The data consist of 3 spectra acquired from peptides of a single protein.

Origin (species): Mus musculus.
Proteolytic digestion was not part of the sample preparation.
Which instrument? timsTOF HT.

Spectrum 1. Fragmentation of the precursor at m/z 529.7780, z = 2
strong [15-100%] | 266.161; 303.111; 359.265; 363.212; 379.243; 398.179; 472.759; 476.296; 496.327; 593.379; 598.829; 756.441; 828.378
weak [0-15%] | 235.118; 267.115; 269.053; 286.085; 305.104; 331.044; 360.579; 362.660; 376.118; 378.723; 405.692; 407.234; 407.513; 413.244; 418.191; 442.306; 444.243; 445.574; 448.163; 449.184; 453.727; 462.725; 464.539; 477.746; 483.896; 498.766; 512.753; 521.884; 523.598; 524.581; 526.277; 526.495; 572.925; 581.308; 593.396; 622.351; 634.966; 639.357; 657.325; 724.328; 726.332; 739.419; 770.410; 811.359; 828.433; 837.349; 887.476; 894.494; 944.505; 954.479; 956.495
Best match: NGMYPHKLV
Match confidence: 0.99
Could also be: n/a
Assigned peaks:
359.265,y3 +KLV
496.327,y4 +H
593.379,y5 +P
756.441,y6 +Y
378.723,y6 2+
887.476,y7 +M
444.243,y7 2+
944.505,y8 +G
472.759,y8 2+
303.111,b3 +NGM
828.378,b7
739.419,y6-NH3
286.085,b3-NH3
448.163,b4-H2O
811.359,b7-NH3
405.692,b7-H2O 2+
462.725,b8-NH3 2+
235.118,int PH
266.161,int HK
363.212,int PHK
379.243,int HKL
398.179,int YPH
449.184,int GMYP
476.296,int PHKL
526.277,int YPHK

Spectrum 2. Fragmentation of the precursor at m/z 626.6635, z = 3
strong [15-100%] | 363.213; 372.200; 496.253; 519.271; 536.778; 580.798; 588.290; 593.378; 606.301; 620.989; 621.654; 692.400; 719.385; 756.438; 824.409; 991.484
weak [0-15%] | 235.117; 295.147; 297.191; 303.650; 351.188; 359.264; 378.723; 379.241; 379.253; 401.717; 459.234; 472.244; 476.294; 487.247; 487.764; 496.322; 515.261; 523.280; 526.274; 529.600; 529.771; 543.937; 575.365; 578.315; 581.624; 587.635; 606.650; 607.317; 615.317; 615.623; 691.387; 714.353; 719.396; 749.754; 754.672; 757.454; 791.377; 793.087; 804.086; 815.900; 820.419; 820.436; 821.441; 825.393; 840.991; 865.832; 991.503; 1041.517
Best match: RSQFSLTNGMYPHKLV
Match confidence: 0.99
Could also be: n/a
Assigned peaks:
359.264,y3 +KLV
496.322,y4 +H
593.378,y5 +P
297.191,y5 2+
756.438,y6 +Y
378.723,y6 2+
529.771,y9 2+ +NGM
372.200,b3 +RSQ
519.271,b4 +F
606.301,b5 +S
303.650,b5 2+
719.385,b6 +L
820.436,b7 +T
991.503,b9 +NG
496.253,b9 2+
824.409,b14 2+
1041.517,y9-NH3
588.290,b5-H2O
351.188,b6-H2O 2+
401.717,b7-H2O 2+
459.234,b8-NH3 2+
487.247,b9-H2O 2+
815.900,b14-NH3 2+
691.387,a6
620.989,precursor-NH3 3+
363.213,int PHK

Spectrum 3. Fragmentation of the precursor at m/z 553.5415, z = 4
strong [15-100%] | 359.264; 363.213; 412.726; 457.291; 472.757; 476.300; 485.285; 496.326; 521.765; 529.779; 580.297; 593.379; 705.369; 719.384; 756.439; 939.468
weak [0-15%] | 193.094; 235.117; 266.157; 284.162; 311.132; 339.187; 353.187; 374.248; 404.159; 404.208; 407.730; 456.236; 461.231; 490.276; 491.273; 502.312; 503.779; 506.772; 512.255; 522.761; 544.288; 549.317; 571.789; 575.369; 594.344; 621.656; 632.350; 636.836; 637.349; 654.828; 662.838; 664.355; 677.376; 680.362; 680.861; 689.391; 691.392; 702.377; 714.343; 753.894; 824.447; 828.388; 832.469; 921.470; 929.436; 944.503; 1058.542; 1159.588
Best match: GYLRSQFSLTNGMYPHKLV
Match confidence: 0.99
Could also be: n/a
Assigned peaks:
359.264,y3 +KLV
496.326,y4 +H
593.379,y5 +P
756.439,y6 +Y
944.503,y8 +GM
472.757,y8 2+
1058.542,y9 +N
529.779,y9 2+
1159.588,y10 +T
580.297,y10 2+
636.836,y11 2+ +L
680.362,y12 2+ +S
753.894,y13 2+ +F
664.355,y17 3+
490.276,b4
705.369,b6 +SQ
353.187,b6 2+
939.468,b8 +FS
662.838,b12 2+
571.789,y10-NH3 2+
921.470,b8-H2O
461.231,b8-H2O 2+
193.094,a2
677.376,a6
235.117,int PH
363.213,int PHK
404.159,int TNGM
476.300,int PHKL
485.285,int LRSQ
680.861,y12 2+ 13C

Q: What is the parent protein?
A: Large ribosomal subunit protein eL6 (Rpl6, P47911).

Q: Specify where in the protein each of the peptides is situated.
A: GYLRSQFSLTNGMYPHKLV (277-295), RSQFSLTNGMYPHKLV (280-295), NGMYPHKLV (287-295).

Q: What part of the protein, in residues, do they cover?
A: They cover 6% of the protein, 19 of its 296 residues.